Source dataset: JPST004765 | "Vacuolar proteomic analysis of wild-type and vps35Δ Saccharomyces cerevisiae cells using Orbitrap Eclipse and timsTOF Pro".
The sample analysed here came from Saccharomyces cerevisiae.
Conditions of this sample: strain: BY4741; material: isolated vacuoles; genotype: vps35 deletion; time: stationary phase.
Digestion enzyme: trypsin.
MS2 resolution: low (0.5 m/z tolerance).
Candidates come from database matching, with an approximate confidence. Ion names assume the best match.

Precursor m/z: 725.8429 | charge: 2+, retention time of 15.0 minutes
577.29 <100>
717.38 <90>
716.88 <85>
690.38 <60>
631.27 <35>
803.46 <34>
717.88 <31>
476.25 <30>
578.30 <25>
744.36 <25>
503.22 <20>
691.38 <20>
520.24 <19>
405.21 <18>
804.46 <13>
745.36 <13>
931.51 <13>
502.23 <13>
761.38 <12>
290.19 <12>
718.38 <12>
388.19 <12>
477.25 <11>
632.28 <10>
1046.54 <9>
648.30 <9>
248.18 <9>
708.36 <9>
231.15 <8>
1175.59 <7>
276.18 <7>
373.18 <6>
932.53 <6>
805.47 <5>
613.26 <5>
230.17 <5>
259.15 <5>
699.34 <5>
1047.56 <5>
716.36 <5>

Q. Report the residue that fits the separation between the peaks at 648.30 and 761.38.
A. The match is leucine or isoleucine (L/I): gap 113.08, residue mass 113.08.

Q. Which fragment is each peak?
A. 290.19 y2, 476.25 y4, 577.29 y5, 690.38 y6, 803.46 y7, 931.51 y8, 1175.59 y10, 276.18 b2, 520.24 b4, 648.30 b5, 761.38 b6, 259.15 b2-NH3, 502.23 b4-H2O, 503.22 b4-NH3, 631.27 b5-NH3, 744.36 b6-NH3, 248.18 a2, 388.19 b3-NH3 or y3-NH3, 405.21 y3 or b3, 1046.54 y9 or b9, 716.88 precursor-H2O^2, 477.25 y4 iso1, 578.30 y5 iso1, 632.28 b5-NH3 iso1, 691.38 y6 iso1, 745.36 b6-NH3 iso1, 804.46 y7 iso1, 932.53 y8 iso1

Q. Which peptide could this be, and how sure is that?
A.
#1 QFEDQLITADDR - near certain

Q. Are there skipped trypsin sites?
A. There are none.